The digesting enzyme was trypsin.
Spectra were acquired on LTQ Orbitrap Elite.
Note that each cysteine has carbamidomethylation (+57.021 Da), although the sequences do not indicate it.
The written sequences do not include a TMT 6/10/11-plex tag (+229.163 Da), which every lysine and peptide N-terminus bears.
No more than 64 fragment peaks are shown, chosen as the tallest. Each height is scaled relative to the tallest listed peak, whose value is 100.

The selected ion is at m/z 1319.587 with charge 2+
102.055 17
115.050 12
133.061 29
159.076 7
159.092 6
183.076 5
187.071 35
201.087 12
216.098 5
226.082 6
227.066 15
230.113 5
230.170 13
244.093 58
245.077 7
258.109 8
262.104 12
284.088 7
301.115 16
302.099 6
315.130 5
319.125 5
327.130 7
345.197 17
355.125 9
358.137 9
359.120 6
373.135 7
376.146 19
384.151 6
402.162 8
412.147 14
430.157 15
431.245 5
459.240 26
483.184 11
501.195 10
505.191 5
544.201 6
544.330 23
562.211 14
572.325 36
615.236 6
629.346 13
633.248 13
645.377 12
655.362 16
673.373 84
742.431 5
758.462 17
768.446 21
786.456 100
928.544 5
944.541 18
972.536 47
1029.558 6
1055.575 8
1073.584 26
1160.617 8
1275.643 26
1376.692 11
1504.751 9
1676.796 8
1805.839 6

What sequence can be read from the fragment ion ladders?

Neutral mass 2637.159 Da (precursor m/z 1319.587, 2+).

Starting from water plus a proton (19.018), the y series reads from the C-terminus:
y1 133.061: +114.043 = N
y2 262.104: +129.043 = E
y3 319.125: +57.021 = G
y4 376.146: +57.021 = G
y5 505.191: +129.045 = E
y6 562.211: +57.020 = G
y7 633.248: +71.037 = A
MH+ exceeds the last y ion by 2004.92, corresponding to an unread stretch

b-ion ladder, read starting at the N-terminus, from a single proton (1.007):
b1 345.197: +344.190 = D with the terminal +229.16
b2 459.240: +114.043 = N
b3 572.325: +113.085 = L/I
b4 673.373: +101.048 = T
b5 786.456: +113.083 = L/I
b6 972.536: +186.080 = W
b7 1073.584: +101.048 = T
b8 1160.617: +87.033 = S
b9 1275.643: +115.026 = D
b10 1376.692: +101.049 = T
b11 1504.751: +128.059 = Q
b13 1676.796: +172.045 = perhaps D + G (order unknown)
b14 1805.839: +129.043 = E

b 1805.839 plus y 633.248 differs from the neutral mass plus two protons by 200.09 = perhaps A + E (order unknown)

So far the sequence reads DNLTLWTSDTQ(172.045 Da)E(200.09 Da)AGEGGEN, with masses in place of the unread parts. Any L could be I.

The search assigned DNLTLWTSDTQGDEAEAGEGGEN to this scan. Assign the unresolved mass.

172.045: GD, 172.048 by calculation
200.09: AE, 200.080 by calculation
Total: 2637.152 Da calculated, 2637.159 Da from the precursor.

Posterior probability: 99%
Fragment matches: 102.055 immonium E | 115.050 y1-H2O | 133.061 y1 | 159.076 internal-GE-CO | 159.092 immonium W | 183.076 internal-EA-H2O | 187.071 internal-GE | 201.087 internal-EA | 230.113 internal-TQ | 230.170 cleaved tag | 244.093 y2-H2O | 245.077 y2-NH3 | 258.109 internal-EAG | 262.104 y2 | 301.115 y3-H2O | 302.099 y3-NH3 | 315.130 internal-AGEG | 319.125 y3 | 345.197 b1 | 358.137 y4-H2O | 359.120 y4-NH3 | 373.135 internal-GDEA | 376.146 y4 | 402.162 internal-DTQG | 430.157 internal-QGDE | 431.245 a2 | 459.240 b2 | 505.191 y5 | 544.201 y6-H2O | 544.330 a3 | 562.211 y6 | 572.325 b3 | 615.236 y7-H2O | 633.248 y7 | 645.377 a4 | 655.362 b4-H2O | 673.373 b4 | 758.462 a5 | 768.446 b5-H2O | 786.456 b5 | 944.541 a6 | 972.536 b6 | 1055.575 b7-H2O | 1073.584 b7 | 1160.617 b8 | 1275.643 b9 | 1376.692 b10 | 1504.751 b11 | 1676.796 b13 | 1805.839 b14